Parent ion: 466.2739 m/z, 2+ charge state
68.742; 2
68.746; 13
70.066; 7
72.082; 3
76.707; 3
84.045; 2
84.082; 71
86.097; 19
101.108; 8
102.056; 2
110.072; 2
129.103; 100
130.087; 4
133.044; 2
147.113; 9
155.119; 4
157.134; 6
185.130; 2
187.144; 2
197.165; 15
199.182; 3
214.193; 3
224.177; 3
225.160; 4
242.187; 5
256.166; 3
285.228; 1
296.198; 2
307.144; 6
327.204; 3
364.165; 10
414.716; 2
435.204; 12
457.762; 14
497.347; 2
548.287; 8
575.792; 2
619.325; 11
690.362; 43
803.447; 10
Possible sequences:
#1 KIAALAGC[+57.0215]K (0.99)
Mods: carbamidomethylation on C8; Chemical formula: C40H74N12O11S; Calculated monoisotopic mass: 930.5321 Da; Share of listed intensity explained: 86%; Backbone bonds with an ion: 8 of 8
Fragment assignments:
immonium K-NH3 84.082
immonium L/I 86.097
a1 101.108
y1-H2O 129.103
y1-NH3 130.087
immonium C(cam) 133.044
y1 147.113
internal IA-CO 157.134
internal IA 185.130
a2 214.193
b2-H2O 224.177
b2-NH3 225.160
b2 242.187
internal IAA 256.166
a3 285.228
b3-NH3 296.198
y2 307.144
internal AALA 327.204
y3 364.165
y4 435.204
p-NH3++ 457.762
b5 497.347
y5 548.287
y6 619.325
y7 690.362
y8 803.447

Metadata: Species: Mus musculus. The sample: material: primary hepatocytes; genotype: liver-specific Cluh knockout. Enzymatic digestion was performed using trypsin. MS/MS on Q Exactive, fragmentation by HCD.